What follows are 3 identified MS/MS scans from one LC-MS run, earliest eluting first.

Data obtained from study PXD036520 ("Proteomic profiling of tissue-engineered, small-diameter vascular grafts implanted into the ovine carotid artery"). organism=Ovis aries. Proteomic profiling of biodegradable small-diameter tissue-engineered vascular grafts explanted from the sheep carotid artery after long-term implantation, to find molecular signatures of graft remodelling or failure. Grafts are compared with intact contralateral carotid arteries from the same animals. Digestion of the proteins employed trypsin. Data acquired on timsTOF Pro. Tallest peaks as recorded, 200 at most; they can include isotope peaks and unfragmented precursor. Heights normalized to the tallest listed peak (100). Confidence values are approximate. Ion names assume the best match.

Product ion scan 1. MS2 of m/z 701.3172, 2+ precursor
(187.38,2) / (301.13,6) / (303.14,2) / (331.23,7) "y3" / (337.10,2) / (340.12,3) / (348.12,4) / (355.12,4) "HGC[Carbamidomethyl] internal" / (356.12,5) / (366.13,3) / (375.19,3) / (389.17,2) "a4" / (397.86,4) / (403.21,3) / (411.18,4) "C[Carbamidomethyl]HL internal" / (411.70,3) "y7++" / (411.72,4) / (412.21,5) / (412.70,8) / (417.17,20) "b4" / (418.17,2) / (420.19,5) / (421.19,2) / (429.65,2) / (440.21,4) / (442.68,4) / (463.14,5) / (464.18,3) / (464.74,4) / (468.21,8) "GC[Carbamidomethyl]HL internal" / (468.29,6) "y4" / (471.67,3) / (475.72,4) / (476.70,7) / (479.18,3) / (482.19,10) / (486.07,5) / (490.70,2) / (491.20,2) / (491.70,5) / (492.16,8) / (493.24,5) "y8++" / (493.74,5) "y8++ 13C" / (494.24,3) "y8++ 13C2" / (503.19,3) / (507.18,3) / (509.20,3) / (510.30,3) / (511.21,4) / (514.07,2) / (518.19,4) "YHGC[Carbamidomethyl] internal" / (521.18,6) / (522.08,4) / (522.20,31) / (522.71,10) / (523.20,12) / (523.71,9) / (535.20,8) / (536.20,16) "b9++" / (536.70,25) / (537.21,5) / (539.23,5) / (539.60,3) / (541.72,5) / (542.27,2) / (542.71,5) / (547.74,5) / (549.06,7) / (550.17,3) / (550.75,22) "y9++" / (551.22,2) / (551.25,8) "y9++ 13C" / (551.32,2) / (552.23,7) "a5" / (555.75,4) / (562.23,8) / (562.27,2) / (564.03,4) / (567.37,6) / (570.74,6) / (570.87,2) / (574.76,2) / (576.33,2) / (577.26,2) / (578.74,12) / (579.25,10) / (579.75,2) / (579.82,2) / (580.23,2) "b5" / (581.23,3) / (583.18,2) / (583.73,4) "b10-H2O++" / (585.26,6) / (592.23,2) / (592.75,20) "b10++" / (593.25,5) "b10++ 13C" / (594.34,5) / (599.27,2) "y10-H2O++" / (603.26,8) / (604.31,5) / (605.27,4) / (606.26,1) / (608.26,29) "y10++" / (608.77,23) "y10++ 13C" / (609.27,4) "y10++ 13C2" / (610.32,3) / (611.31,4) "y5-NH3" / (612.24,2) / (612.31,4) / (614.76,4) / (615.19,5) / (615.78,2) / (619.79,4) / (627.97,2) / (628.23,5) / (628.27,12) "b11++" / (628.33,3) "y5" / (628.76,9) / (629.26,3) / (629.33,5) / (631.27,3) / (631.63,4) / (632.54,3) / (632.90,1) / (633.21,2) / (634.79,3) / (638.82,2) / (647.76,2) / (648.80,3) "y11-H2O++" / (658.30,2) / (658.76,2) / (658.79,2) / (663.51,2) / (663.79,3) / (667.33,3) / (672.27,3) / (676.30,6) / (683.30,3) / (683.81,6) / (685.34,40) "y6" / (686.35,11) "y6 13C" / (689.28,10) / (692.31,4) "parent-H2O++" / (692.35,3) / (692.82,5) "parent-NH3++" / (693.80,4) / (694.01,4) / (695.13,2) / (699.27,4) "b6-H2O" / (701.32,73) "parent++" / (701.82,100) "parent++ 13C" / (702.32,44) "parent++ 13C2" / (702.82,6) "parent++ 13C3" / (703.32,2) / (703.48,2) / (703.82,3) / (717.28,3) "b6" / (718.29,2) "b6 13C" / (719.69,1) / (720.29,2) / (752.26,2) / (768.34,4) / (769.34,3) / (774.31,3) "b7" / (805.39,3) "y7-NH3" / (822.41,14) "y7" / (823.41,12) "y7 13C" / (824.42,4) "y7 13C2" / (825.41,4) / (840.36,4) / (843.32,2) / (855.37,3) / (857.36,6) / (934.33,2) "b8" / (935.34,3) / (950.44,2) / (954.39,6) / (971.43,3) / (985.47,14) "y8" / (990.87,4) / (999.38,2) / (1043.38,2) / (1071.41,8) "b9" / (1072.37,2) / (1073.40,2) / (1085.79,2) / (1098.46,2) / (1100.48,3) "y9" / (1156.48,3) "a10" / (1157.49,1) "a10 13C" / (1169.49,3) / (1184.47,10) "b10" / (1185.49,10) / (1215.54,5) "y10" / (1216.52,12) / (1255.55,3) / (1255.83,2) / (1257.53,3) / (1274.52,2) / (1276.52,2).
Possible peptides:
#1 SVDDYHGC[Carbamidomethyl]HLAK [0.99]

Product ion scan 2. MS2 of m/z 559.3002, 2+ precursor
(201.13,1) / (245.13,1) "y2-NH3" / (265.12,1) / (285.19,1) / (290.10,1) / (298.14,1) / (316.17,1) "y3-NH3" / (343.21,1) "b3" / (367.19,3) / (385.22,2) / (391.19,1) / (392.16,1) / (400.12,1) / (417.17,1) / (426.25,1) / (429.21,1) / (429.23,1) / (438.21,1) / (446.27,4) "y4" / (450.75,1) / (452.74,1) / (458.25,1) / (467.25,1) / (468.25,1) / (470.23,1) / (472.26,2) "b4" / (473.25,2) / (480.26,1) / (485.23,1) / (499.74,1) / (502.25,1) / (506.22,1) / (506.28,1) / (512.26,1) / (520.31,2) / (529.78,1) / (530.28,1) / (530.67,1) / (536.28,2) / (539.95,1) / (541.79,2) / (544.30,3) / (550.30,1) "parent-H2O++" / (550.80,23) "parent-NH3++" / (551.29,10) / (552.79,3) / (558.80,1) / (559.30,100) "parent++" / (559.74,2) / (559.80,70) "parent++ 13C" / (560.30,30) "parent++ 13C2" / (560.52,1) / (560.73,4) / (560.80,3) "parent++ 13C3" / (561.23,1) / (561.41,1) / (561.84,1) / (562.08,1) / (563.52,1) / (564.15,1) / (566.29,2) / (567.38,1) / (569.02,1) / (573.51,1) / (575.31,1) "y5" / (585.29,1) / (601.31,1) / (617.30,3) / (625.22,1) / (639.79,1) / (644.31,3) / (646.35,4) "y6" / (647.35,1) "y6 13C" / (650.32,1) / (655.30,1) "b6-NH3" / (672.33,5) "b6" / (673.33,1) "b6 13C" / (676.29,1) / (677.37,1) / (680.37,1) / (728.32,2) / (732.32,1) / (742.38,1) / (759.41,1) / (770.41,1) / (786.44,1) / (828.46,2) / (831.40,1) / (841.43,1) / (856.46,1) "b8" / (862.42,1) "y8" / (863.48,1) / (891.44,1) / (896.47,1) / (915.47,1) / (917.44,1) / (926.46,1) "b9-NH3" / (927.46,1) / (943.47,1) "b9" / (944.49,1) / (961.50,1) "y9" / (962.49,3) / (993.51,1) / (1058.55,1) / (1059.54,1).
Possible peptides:
#1 RVSEAELASR [0.99]

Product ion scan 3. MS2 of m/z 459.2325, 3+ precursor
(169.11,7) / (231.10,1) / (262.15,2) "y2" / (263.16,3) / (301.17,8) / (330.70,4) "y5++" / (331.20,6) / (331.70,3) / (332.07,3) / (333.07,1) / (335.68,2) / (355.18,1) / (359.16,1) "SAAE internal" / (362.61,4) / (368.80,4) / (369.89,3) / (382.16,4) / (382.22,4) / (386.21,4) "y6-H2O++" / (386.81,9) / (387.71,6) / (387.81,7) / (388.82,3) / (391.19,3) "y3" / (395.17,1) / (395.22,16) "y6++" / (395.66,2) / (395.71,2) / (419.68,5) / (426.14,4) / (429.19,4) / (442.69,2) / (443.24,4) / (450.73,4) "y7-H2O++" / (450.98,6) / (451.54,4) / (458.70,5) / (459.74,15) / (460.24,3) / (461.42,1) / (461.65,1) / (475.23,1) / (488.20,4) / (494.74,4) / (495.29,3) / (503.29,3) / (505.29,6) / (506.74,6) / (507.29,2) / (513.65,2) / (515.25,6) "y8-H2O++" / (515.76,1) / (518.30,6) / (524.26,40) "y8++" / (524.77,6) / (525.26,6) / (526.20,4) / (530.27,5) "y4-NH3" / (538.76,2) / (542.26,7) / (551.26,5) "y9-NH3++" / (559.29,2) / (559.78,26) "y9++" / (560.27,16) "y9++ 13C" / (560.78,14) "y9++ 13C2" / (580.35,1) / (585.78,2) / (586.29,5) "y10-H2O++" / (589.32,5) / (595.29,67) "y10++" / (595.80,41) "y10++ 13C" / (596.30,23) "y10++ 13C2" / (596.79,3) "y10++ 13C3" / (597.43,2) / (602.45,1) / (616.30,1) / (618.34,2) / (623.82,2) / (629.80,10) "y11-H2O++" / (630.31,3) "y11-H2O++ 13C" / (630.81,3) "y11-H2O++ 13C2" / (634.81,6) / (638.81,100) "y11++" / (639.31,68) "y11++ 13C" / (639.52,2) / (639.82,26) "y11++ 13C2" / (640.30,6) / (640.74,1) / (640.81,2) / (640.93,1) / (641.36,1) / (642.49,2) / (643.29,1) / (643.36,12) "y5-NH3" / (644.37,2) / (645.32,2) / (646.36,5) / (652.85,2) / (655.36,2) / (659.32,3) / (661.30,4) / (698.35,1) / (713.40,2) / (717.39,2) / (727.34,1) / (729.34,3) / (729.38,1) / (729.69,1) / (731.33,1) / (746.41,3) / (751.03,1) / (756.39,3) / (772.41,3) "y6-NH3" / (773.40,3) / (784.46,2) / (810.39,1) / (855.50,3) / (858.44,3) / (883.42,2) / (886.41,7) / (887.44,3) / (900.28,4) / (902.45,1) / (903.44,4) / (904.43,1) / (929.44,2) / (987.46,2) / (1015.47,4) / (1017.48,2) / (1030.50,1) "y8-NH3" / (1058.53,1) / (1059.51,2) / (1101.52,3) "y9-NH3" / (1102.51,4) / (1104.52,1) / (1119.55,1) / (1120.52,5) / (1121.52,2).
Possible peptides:
#1 VSAAEEELRESR [0.99]